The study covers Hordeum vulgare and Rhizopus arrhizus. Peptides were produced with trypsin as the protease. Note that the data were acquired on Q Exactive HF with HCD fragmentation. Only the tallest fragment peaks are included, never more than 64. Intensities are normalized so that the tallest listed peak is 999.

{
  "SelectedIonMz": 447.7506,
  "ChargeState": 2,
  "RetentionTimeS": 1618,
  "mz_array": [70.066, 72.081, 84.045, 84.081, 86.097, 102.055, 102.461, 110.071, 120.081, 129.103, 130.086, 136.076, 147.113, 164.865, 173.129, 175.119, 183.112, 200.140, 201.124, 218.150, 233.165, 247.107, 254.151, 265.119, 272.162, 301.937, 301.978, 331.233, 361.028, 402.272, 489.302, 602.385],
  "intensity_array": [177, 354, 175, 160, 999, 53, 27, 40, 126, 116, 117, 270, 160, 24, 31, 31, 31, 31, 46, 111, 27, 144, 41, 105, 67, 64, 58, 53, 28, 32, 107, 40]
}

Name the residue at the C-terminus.
The residue is lysine (K).

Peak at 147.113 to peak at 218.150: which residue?
For a gap of 71.037, the match is alanine (A), with residue mass 71.037.

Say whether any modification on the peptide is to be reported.
The answer is no.

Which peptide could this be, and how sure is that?
EYLSALAK
Posterior probability: 99%

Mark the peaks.
imm E-H2O (84.045), imm K-NH3 (84.081), imm L/I (86.097), a1 (102.055), y1-H2O (129.103), y1-NH3 (130.086), imm Y (136.076), y1 (147.113), y2-H2O (200.140), y2-NH3 (201.124), y2 (218.150), int. LSA-H2O (254.151), a2 (265.119), int. LSA (272.162), y3 (331.233), y4 (402.272), y5 (489.302), y6 (602.385)

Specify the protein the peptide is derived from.
pyruvate decarboxylase (LOC123448899, F2DH57, Hordeum vulgare), residues 370 to 377.

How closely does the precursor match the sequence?
Error +0.9 ppm vs. calculated m/z 447.7502.

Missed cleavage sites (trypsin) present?
No missed sites.